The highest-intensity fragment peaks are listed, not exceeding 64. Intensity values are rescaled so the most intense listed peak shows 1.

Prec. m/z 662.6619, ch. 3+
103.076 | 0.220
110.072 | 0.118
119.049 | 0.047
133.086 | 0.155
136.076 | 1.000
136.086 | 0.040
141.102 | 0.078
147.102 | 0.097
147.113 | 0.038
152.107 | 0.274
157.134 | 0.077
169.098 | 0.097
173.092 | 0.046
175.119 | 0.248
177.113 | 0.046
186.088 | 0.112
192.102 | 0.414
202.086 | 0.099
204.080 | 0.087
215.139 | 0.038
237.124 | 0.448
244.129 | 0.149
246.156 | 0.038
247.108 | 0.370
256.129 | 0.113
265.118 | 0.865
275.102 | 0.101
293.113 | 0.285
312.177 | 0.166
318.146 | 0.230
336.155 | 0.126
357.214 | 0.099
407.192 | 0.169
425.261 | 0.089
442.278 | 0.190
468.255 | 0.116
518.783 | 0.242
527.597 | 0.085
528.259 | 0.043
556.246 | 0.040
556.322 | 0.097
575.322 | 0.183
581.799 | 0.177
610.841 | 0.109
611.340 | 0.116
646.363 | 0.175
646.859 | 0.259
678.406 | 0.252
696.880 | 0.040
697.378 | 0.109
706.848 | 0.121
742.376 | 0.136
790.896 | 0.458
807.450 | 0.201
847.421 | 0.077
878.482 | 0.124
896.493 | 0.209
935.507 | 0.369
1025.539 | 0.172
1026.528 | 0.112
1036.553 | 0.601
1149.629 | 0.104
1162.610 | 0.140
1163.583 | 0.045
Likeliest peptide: EYLPASYHEGSK(cr)NPVAR
Certainty: 99%
Bonds covered: 11 of 16 | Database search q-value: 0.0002 | Source protein: Bifunctional aldehyde-alcohol dehydrogenase AdhE (adhE, P0A9Q8) | Species: Escherichia coli
Annotated peaks: 110.072 is Imm-H; 136.076 is Imm-Y; 175.119 is y1+; 246.156 is y2+; 256.129 is int. PAS; 265.118 is a2+; 275.102 is b2-H2O+; 293.113 is b2+; 442.278 is y4+; 527.597 is y14+++; 556.322 is y5+; 581.799 is y10++; 706.848 is y12++; 742.376 is y13++; 790.896 is y14++; 878.482 is y8-H2O+; 896.493 is y8+; 1025.539 is y9+; 1162.610 is y10+

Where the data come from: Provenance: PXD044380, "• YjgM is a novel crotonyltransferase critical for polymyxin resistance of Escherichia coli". The material is from Escherichia coli. The digest was prepared with trypsin. Setup: Q Exactive, HCD.